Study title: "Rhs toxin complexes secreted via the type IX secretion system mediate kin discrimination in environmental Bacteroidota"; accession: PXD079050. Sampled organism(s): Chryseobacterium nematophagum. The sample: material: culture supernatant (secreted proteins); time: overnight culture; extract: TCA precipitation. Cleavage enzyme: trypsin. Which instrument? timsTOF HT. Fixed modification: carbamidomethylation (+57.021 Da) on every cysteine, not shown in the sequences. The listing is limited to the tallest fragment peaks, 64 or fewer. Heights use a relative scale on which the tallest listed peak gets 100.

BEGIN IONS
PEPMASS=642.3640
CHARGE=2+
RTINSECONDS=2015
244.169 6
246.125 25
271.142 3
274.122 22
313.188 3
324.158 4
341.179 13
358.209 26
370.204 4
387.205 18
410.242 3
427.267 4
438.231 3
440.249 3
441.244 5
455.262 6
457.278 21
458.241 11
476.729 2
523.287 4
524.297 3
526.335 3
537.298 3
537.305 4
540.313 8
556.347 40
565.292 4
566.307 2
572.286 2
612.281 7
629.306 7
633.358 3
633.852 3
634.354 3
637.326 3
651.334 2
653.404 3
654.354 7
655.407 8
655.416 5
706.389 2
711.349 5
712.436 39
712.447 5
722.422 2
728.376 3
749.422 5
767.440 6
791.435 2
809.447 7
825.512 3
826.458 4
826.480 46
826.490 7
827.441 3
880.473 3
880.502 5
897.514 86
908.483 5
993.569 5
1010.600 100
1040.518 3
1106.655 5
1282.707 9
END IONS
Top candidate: CIIANGVVVNPK (prob. 99%)
Formula: C56H98N16O16S | Intensity explained: 77% | Bonds covered: 9 of 11 | Taxon: Chryseobacterium nematophagum | Precursor neutral mass: 1282.713 Da | Stretches of unproven order: C1-I2, P11-K12
Peak annotations: {"244.169": "y2", "246.125": "a2", "271.142": "int NGV", "274.122": "b2", "313.188": "int VVN", "341.179": "y3-NH3", "358.209": "y3", "387.205": "b3", "410.242": "int VVNP", "440.249": "y4-NH3", "457.278": "y4", "458.241": "b4", "556.347": "y5", "572.286": "b5", "612.281": "b6-NH3", "629.306": "b6", "633.358": "p-H2O++", "633.852": "p-NH3++", "634.354": "p-NH3++ iso1", "655.416": "y6", "711.349": "b7-NH3", "712.436": "y7", "728.376": "b7", "826.480": "y8", "827.441": "b8", "897.514": "y9", "993.569": "y10-NH3", "1010.600": "y10", "1106.655": "y11-NH3"}